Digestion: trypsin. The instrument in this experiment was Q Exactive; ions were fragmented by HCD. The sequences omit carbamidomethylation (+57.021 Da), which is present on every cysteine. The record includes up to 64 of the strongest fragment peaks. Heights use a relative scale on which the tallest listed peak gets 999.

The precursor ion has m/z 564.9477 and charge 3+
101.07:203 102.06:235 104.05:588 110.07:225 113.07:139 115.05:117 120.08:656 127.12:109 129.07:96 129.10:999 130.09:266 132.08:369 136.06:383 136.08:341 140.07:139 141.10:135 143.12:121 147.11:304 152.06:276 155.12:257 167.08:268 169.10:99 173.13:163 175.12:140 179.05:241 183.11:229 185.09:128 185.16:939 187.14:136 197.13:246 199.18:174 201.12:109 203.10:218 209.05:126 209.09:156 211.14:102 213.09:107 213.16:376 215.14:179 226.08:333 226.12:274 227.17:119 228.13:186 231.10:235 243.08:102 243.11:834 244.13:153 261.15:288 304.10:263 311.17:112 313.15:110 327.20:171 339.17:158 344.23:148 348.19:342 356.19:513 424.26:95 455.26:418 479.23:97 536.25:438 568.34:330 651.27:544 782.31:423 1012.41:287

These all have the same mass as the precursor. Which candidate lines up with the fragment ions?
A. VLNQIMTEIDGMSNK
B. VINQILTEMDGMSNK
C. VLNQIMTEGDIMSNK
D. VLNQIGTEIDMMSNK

B

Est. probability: 0.99
What each peak is:
  101.07 imm Q
  102.06 imm E
  104.05 imm M
  129.10 y1-H2O
  130.09 y1-NH3
  147.11 y1
  185.16 a2
  213.16 b2
  244.13 y2-NH3
  261.15 y2
  304.10 int(MDG)
  327.20 b3
  348.19 y3
  356.19 int(INQ)
  455.26 b4
  479.23 y4
  536.25 y5
  568.34 b5
  651.27 y6
  782.31 y7
  1012.41 y9